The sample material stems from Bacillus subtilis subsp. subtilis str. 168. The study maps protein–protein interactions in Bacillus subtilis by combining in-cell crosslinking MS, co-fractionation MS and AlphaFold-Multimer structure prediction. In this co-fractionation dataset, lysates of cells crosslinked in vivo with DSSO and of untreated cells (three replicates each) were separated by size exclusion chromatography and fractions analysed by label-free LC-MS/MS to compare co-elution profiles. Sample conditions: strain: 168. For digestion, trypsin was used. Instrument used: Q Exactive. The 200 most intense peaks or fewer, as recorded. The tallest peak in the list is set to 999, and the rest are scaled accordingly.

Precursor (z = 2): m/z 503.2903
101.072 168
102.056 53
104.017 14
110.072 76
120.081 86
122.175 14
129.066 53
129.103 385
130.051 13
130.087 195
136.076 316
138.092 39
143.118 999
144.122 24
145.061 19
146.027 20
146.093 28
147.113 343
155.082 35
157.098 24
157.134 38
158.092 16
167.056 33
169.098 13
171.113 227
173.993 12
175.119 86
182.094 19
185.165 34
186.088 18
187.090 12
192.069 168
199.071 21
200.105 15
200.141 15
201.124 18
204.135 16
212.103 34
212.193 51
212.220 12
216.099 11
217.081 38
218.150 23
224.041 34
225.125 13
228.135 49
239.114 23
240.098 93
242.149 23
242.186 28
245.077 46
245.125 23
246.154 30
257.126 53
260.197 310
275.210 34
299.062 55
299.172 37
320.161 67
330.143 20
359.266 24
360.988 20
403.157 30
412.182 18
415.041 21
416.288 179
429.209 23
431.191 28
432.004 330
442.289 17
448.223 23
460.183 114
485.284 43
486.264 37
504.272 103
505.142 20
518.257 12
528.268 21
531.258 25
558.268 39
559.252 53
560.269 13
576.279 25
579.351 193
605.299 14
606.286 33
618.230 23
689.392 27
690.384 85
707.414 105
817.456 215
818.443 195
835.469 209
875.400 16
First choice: AVQQYGVLK
Match probability: 0.99
Molecular formula: C46H76N12O13; Theoretical neutral mass: 1004.5655 Da; Bonds covered: 7 of 8; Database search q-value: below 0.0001; From protein: Uncharacterized protein YukJ (yukJ, C0SPB1); Protein's organism: Bacillus subtilis
Annotated peaks:
y(1): 147.113
y(2): 260.197
y(3): 359.266
y(4): 416.288
y(5): 579.351
y(6): 707.414
y(7): 835.469
b(2): 171.113
b(3): 299.172
y(1)-H2O: 129.103
y(1)-NH3: 130.087
y(2)-H2O: 242.186
y(6)-NH3: 690.384
y(7)-NH3: 818.443
a(2): 143.118
int. GV: 157.098
int. VQ-CO: 200.141
int. VQ: 228.135
int. QQ: 257.126
int. YGV: 320.161
int. QYGV: 448.223
immonium Q: 101.072
immonium Y: 136.076
a(2) isotope: 144.122